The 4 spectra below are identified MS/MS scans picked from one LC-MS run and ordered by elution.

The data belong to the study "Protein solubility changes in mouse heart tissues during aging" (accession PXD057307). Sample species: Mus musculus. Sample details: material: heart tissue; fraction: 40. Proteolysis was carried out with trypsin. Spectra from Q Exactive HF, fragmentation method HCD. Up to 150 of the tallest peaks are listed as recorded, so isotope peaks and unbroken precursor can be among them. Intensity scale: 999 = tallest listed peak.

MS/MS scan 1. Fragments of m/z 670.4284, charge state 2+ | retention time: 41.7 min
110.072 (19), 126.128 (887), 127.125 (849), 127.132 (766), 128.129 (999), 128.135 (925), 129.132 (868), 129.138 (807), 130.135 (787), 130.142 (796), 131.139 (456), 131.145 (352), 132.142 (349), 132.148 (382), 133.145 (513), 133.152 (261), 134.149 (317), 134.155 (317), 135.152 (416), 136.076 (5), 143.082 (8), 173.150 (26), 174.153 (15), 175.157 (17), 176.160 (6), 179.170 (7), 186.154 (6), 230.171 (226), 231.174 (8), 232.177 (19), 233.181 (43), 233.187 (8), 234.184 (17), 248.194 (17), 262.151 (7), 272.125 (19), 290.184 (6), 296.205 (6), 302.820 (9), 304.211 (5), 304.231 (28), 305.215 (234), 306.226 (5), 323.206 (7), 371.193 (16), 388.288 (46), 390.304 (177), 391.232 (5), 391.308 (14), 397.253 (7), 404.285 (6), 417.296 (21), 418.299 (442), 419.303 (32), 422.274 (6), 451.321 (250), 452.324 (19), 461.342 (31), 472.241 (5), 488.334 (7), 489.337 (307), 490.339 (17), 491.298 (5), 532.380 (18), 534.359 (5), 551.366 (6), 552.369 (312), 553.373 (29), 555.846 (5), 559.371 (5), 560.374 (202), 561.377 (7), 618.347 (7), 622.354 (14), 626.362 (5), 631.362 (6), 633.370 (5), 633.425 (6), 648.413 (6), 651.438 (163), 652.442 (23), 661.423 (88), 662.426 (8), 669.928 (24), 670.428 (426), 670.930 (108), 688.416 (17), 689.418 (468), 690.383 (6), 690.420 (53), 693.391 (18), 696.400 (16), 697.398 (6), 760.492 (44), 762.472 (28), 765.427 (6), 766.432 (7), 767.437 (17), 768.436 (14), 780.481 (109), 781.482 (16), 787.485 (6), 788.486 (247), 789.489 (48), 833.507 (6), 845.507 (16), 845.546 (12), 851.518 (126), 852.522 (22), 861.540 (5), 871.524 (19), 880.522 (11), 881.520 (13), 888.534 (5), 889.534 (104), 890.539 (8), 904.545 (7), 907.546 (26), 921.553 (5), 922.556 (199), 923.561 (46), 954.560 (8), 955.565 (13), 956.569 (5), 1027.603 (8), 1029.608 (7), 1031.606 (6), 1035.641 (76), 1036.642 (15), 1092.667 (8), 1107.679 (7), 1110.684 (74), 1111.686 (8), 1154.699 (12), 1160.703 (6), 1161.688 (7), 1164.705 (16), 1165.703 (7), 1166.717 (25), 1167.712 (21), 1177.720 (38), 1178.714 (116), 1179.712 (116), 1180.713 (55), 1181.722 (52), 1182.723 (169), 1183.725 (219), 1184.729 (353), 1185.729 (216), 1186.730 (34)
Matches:
1) [TMTpro]-LAAEVTK[TMTpro]: 99%
What each peak is:
- 451.321: y1
- 552.369: y2
- 651.438: y3
- 780.481: y4
- 851.518: y5
- 922.556: y6
- 418.299: b1
- 489.337: b2
- 560.374: b3
- 689.418: b4
- 788.486: b5
- 889.534: b6
- 534.359: y2-H2O
- 633.425: y3-H2O
- 762.472: y4-H2O
- 833.507: y5-H2O
- 904.545: y6-H2O
- 871.524: b6-H2O
- 390.304: a1
- 461.342: a2
- 532.380: a3
- 760.492: a5
- 861.540: a6
- 661.423: prec-H2O++
- 670.428: prec++
- 143.082: int. AA
- 272.125: int. AAE
- 371.193: int. AAEV
- 305.215: whole tag
- 126.128: reporter ion
- 127.125: reporter ion
- 127.132: reporter ion
- 128.129: reporter ion
- 128.135: reporter ion
- 129.132: reporter ion
- 129.138: reporter ion
- 130.135: reporter ion
- 130.142: reporter ion
- 131.139: reporter ion
- 131.145: reporter ion
- 132.142: reporter ion
- 132.148: reporter ion
- 133.145: reporter ion
- 133.152: reporter ion
- 134.149: reporter ion
- 134.155: reporter ion
- 135.152: reporter ion
- 391.308: a1 M+1
- 419.303: b1 M+1
- 452.324: y1 M+1
- 490.339: b2 M+1
- 553.373: y2 M+1
- 561.377: b3 M+1
- 652.442: y3 M+1
- 670.930: prec++ M+1
- 690.420: b4 M+1
- 781.482: y4 M+1
- 789.489: b5 M+1
- 852.522: y5 M+1
- 890.539: b6 M+1
- 923.561: y6 M+1

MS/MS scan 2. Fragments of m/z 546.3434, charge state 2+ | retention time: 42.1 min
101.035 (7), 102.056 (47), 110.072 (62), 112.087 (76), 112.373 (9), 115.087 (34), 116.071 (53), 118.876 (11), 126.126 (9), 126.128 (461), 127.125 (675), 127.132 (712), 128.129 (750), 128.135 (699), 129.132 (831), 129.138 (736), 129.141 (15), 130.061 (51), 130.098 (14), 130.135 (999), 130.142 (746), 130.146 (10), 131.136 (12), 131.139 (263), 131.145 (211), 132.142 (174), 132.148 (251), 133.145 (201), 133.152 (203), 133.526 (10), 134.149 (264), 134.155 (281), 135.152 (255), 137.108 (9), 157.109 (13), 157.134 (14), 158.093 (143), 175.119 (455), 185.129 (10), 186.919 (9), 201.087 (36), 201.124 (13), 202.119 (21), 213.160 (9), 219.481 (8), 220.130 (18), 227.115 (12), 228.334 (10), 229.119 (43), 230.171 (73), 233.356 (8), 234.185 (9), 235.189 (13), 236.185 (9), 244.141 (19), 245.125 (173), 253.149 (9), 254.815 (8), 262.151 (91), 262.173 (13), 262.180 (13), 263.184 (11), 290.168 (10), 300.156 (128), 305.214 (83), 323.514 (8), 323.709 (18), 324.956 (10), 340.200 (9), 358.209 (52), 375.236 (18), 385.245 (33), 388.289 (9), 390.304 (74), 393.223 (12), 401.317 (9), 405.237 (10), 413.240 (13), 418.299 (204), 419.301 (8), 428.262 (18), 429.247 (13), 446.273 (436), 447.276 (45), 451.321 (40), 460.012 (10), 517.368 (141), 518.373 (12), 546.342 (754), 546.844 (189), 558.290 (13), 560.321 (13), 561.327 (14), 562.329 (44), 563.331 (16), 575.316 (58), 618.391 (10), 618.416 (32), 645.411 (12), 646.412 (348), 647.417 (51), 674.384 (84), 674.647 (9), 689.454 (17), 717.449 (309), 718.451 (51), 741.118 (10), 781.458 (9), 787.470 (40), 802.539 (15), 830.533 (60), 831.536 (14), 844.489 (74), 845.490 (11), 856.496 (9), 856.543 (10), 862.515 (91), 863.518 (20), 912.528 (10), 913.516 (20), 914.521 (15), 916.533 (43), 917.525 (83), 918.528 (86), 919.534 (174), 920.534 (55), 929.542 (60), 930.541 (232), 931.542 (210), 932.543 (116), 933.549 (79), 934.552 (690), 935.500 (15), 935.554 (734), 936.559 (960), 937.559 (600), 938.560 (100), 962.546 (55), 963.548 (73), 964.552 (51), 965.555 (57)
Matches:
1) [TMTpro]-LVEAISR: 99%
What each peak is:
- 175.119: y1
- 262.151: y2
- 375.236: y3
- 446.273: y4
- 575.316: y5
- 674.384: y6
- 418.299: b1
- 517.368: b2
- 646.412: b3
- 717.449: b4
- 830.533: b5
- 157.109: y1-H2O
- 158.093: y1-NH3
- 244.141: y2-H2O
- 245.125: y2-NH3
- 358.209: y3-NH3
- 428.262: y4-H2O
- 429.247: y4-NH3
- 558.290: y5-NH3
- 390.304: a1
- 618.416: a3
- 689.454: a4
- 802.539: a5
- 546.342: prec++
- 300.156: int. VEA
- 413.240: int. VEAI
- 102.056: Imm-E
- 112.087: Imm-R-NH3
- 305.214: whole tag
- 126.126: reporter ion
- 126.128: reporter ion
- 127.125: reporter ion
- 127.132: reporter ion
- 128.129: reporter ion
- 128.135: reporter ion
- 129.132: reporter ion
- 129.138: reporter ion
- 129.141: reporter ion
- 130.135: reporter ion
- 130.142: reporter ion
- 130.146: reporter ion
- 131.136: reporter ion
- 131.139: reporter ion
- 131.145: reporter ion
- 132.142: reporter ion
- 132.148: reporter ion
- 133.145: reporter ion
- 133.152: reporter ion
- 134.149: reporter ion
- 134.155: reporter ion
- 135.152: reporter ion
- 419.301: b1 M+1
- 447.276: y4 M+1
- 518.373: b2 M+1
- 546.844: prec++ M+1
- 647.417: b3 M+1
- 718.451: b4 M+1
- 831.536: b5 M+1

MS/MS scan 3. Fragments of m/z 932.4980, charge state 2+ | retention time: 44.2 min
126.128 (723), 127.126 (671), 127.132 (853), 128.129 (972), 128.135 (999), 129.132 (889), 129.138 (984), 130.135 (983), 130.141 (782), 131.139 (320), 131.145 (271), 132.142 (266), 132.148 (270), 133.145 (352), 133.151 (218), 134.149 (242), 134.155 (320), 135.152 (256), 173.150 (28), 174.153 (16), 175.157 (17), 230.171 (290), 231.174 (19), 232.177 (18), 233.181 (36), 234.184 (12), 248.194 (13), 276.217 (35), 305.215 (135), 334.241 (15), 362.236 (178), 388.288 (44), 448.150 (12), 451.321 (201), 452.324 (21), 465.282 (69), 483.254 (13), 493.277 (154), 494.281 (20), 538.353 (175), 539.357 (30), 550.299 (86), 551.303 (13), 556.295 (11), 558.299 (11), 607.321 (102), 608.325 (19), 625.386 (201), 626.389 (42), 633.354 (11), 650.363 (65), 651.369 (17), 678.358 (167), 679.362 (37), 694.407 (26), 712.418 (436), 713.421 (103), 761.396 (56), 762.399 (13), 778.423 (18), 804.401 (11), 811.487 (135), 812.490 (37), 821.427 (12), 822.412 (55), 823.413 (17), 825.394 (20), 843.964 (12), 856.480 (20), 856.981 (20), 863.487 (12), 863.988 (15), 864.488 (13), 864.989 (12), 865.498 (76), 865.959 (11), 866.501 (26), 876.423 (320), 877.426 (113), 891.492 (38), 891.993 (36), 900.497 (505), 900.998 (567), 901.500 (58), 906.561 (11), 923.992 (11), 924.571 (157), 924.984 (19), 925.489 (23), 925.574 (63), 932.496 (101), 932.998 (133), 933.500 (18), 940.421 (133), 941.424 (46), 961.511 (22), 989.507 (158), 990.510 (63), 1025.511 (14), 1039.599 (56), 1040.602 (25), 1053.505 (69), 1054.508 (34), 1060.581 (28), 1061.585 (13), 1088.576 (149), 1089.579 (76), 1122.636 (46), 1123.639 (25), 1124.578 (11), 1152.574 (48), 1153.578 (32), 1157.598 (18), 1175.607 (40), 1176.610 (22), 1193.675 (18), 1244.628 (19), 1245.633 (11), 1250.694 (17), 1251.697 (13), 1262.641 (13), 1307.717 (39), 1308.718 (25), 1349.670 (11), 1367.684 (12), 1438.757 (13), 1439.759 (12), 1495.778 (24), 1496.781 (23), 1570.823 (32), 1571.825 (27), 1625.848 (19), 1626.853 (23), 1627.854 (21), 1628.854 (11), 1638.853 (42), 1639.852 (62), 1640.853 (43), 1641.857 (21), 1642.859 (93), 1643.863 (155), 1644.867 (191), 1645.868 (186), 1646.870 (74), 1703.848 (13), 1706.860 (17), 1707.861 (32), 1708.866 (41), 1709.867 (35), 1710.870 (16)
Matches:
1) [TMTpro]-GMGGAM[Oxidation]DLVSSSK[TMTpro]: 99%
What each peak is:
- 451.321: y1
- 538.353: y2
- 625.386: y3
- 712.418: y4
- 811.487: y5
- 924.571: y6
- 1039.599: y7
- 362.236: b1
- 493.277: b2
- 550.299: b3
- 607.321: b4
- 678.358: b5
- 825.394: b6
- 940.421: b7
- 1053.505: b8
- 1152.574: b9
- 694.407: y4-H2O
- 906.561: y6-H2O
- 1122.636: y8-CH4SO
- 1193.675: y9-CH4SO
- 1250.694: y10-CH4SO
- 1307.717: y11-CH4SO
- 1438.757: y12-CH4SO
- 761.396: b6-CH4SO
- 876.423: b7-CH4SO
- 989.507: b8-CH4SO
- 1088.576: b9-CH4SO
- 1175.607: b10-CH4SO
- 1262.641: b11-CH4SO
- 1349.670: b12-CH4SO
- 334.241: a1
- 465.282: a2
- 650.363: a5
- 1025.511: a8
- 1124.578: a9
- 900.497: prec-CH4SO++
- 932.496: prec++
- 305.215: whole tag
- 126.128: reporter ion
- 127.126: reporter ion
- 127.132: reporter ion
- 128.129: reporter ion
- 128.135: reporter ion
- 129.132: reporter ion
- 129.138: reporter ion
- 130.135: reporter ion
- 130.141: reporter ion
- 131.139: reporter ion
- 131.145: reporter ion
- 132.142: reporter ion
- 132.148: reporter ion
- 133.145: reporter ion
- 133.151: reporter ion
- 134.149: reporter ion
- 134.155: reporter ion
- 135.152: reporter ion
- 452.324: y1 M+1
- 494.281: b2 M+1
- 539.357: y2 M+1
- 551.303: b3 M+1
- 608.325: b4 M+1
- 626.389: y3 M+1
- 651.369: a5 M+1
- 679.362: b5 M+1
- 713.421: y4 M+1
- 762.399: b6-CH4SO M+1
- 812.490: y5 M+1
- 877.426: b7-CH4SO M+1
- 900.998: prec-CH4SO++ M+1
- 901.500: prec-CH4SO++ M+2
- 925.574: y6 M+1
- 932.998: prec++ M+1
- 933.500: prec++ M+2
- 941.424: b7 M+1
- 990.510: b8-CH4SO M+1
- 1040.602: y7 M+1
- 1054.508: b8 M+1
- 1089.579: b9-CH4SO M+1
- 1123.639: y8-CH4SO M+1
- 1153.578: b9 M+1
- 1176.610: b10-CH4SO M+1
- 1251.697: y10-CH4SO M+1
- 1308.718: y11-CH4SO M+1
- 1439.759: y12-CH4SO M+1

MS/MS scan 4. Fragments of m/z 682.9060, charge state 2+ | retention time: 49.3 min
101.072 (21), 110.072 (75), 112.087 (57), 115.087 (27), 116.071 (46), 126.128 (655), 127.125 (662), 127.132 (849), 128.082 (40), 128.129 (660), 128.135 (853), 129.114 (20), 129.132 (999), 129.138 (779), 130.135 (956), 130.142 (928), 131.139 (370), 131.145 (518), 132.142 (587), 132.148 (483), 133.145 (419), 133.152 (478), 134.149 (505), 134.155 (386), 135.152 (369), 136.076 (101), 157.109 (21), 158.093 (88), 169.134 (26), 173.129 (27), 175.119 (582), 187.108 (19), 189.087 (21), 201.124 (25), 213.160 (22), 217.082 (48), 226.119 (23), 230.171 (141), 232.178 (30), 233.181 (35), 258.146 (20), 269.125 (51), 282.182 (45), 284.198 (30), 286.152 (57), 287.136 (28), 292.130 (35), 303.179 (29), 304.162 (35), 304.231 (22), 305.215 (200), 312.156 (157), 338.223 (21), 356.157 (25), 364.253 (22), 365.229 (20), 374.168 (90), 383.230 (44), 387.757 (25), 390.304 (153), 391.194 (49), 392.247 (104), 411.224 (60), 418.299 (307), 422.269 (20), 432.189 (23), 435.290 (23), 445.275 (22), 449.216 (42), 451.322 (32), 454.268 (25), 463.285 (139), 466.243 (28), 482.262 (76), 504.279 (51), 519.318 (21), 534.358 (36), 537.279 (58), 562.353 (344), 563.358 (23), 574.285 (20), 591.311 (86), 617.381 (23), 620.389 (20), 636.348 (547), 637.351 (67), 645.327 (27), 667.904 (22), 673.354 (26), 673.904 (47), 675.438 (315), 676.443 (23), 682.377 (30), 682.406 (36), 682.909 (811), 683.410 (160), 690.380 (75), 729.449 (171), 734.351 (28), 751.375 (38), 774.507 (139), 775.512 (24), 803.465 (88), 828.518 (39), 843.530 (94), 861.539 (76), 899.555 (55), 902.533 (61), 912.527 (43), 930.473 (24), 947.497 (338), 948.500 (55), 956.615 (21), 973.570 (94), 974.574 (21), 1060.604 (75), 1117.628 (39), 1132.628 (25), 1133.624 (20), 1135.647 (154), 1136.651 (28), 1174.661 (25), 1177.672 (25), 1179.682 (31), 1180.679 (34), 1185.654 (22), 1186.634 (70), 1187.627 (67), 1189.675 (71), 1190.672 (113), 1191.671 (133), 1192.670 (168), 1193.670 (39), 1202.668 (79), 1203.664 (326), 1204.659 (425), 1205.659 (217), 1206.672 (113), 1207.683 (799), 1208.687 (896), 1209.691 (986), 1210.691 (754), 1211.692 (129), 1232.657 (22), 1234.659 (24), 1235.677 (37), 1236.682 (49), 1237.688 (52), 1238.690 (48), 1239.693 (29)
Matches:
1) [TMTpro]-SAVIVSLSER: 90%
What each peak is:
- 175.119: y1
- 304.162: y2
- 391.194: y3
- 504.279: y4
- 591.311: y5
- 690.380: y6
- 803.465: y7
- 902.533: y8
- 973.570: y9
- 392.247: b1
- 463.285: b2
- 562.353: b3
- 675.438: b4
- 774.507: b5
- 861.539: b6
- 157.109: y1-H2O
- 158.093: y1-NH3
- 286.152: y2-H2O
- 287.136: y2-NH3
- 374.168: y3-NH3
- 574.285: y5-NH3
- 673.354: y6-NH3
- 445.275: b2-H2O
- 843.530: b6-H2O
- 956.615: b7-H2O
- 364.253: a1
- 435.290: a2
- 534.358: a3
- 673.904: prec-H2O++
- 682.909: prec++
- 284.198: int. AVI
- 112.087: Imm-R-NH3
- 129.114: Imm-R
- 305.215: whole tag
- 126.128: reporter ion
- 127.125: reporter ion
- 127.132: reporter ion
- 128.129: reporter ion
- 128.135: reporter ion
- 129.132: reporter ion
- 129.138: reporter ion
- 130.135: reporter ion
- 130.142: reporter ion
- 131.139: reporter ion
- 131.145: reporter ion
- 132.142: reporter ion
- 132.148: reporter ion
- 133.145: reporter ion
- 133.152: reporter ion
- 134.149: reporter ion
- 134.155: reporter ion
- 135.152: reporter ion
- 563.358: b3 M+1
- 676.443: b4 M+1
- 683.410: prec++ M+1
- 775.512: b5 M+1
- 974.574: y9 M+1
Likely co-fragmented peptide: [TMTpro]-LPVDVAYQR (2+), giving y2 303.179, y3 466.243, y4 537.279, y5 636.348, b4 729.449, y6 751.375, b5 828.518, b6 899.555, y8 947.497, b8 1190.672